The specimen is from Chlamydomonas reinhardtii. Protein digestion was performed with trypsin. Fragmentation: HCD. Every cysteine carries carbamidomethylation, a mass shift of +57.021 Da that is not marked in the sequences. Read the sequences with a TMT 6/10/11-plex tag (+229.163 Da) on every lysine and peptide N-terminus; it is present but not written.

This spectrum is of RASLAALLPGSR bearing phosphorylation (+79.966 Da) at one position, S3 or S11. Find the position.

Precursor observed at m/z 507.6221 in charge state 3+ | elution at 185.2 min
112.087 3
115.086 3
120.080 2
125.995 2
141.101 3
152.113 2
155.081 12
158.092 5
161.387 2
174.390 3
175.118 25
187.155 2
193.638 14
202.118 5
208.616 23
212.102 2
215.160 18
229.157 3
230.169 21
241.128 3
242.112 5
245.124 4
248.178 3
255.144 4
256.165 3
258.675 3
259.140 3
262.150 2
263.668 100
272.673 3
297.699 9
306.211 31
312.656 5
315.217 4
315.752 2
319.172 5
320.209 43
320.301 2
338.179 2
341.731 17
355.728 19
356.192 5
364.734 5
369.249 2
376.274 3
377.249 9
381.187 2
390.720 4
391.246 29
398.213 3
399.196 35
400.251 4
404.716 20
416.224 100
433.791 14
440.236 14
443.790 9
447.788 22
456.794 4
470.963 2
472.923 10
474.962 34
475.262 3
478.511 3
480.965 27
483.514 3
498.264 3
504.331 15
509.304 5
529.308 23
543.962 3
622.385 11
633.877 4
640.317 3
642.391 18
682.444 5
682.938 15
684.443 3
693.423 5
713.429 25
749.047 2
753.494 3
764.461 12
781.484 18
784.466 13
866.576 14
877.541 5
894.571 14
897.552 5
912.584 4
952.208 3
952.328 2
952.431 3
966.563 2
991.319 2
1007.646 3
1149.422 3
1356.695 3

Looking at y4 at 416.224, y5 at 529.308 and y7 at 713.429, the match is with S3, not with S11. So it is S3: RAS(+79.97)LAALLPGSR.

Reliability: very strong, 99%
Marked peaks: 112.087 = immonium R-NH3 | 155.081 = internal PG | 158.092 = y1-NH3 | 175.118 = y1 | 193.638 = b1++ | 208.616 = y4++ | 229.157 = b2++ | 230.169 = cleaved tag | 242.112 = internal PGS | 245.124 = y2-NH3 | 256.165 = internal LAA | 262.150 = y2 | 263.668 = b3-H3PO4++ | 312.656 = b3++ | 319.172 = y3 | 320.209 = b4-H3PO4++ | 355.728 = b5-H3PO4++ | 369.249 = internal LAAL | 391.246 = b6-H3PO4++ | 398.213 = y4-H2O | 399.196 = y4-NH3 | 404.716 = b5++ | 416.224 = y4 | 440.236 = b6++ | 447.788 = b7-H3PO4++ | 474.962 = parent-H3PO4+++ | 504.331 = b8-H3PO4++ | 529.308 = y5 | 642.391 = y6 | 713.429 = y7 | 781.484 = b6-H3PO4 | 784.466 = y8 | 894.571 = b7-H3PO4 | 897.552 = y9 | 966.563 = y10-H3PO4 | 1007.646 = b8-H3PO4